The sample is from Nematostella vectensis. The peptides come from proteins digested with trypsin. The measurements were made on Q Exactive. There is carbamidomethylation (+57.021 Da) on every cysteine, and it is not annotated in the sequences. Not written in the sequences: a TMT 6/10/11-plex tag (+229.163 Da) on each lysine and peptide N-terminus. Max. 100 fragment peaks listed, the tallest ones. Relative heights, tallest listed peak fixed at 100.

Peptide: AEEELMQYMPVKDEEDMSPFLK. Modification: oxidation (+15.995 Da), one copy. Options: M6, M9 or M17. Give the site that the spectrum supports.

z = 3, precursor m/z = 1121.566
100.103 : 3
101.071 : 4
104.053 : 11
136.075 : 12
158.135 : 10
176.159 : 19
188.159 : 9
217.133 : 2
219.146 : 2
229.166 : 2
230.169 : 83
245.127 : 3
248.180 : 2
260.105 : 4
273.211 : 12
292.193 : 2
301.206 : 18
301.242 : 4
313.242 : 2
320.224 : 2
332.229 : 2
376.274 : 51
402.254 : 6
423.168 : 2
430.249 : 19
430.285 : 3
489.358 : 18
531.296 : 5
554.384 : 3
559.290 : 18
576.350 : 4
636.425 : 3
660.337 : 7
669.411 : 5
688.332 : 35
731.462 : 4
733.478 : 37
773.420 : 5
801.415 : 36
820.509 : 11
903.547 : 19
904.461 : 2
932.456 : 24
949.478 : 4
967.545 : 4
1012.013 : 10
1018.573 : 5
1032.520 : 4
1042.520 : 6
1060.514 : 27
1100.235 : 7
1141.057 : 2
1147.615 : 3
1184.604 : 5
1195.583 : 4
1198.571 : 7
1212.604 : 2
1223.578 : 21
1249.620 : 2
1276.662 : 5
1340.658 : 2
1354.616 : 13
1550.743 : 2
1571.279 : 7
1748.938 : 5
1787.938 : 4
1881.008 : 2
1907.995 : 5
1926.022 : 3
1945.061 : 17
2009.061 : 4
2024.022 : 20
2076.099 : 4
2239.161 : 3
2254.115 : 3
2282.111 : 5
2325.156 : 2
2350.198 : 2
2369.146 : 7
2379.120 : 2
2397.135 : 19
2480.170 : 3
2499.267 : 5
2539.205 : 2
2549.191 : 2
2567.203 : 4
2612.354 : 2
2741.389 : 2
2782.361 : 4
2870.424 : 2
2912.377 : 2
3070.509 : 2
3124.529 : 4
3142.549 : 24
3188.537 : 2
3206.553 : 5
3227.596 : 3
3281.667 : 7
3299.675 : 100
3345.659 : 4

The site is M17: AEEELMQYMPVKDEEDM[Oxidation]SPFLK. The assignment to M17 agrees with b13(2+) at 1012.013, b16(2+) at 1198.571 and b9 at 1354.616, while the assignment to M9 does not. Supporting ion data: b6 at 932.456, b7 at 1060.514 and b8 at 1223.578. Fit: M17, not M6.

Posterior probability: 0.99
Marked peaks: {"immonium Q": 101.071, "immonium M": 104.053, "immonium Y": 136.075, "PF-CO internal": 217.133, "cleaved tag": 230.169, "PF internal": 245.127, "MQ internal": 260.105, "a1": 273.211, "b1": 301.206, "y1": 376.274, "a2": 402.254, "MQY internal": 423.168, "b2": 430.249, "y2": 489.358, "a3": 531.296, "PVK internal": 554.384, "b3": 559.290, "y3": 636.425, "a4": 660.337, "PVKD internal": 669.411, "b4": 688.332, "y4": 733.478, "a5": 773.420, "b5": 801.415, "y5": 820.509, "y6-CH4SO": 903.547, "a6": 904.461, "b6": 932.456, "y6": 967.545, "b13(2+)": 1012.013, "y7-CH4SO": 1018.573, "a7": 1032.520, "b7": 1060.514, "precursor-CH4SO(3+)": 1100.235, "b15(2+)": 1141.057, "y8-CH4SO": 1147.615, "a8": 1195.583, "b16(2+)": 1198.571, "b8": 1223.578, "y9-CH4SO": 1276.662, "y9": 1340.658, "b9": 1354.616, "b11": 1550.743, "y11-CH4SO": 1748.938, "b12": 1907.995, "y13-CH4SO": 1945.061, "y13": 2009.061, "y14-CH4SO": 2076.099, "y15-CH4SO": 2239.161, "b16-NH3": 2379.120}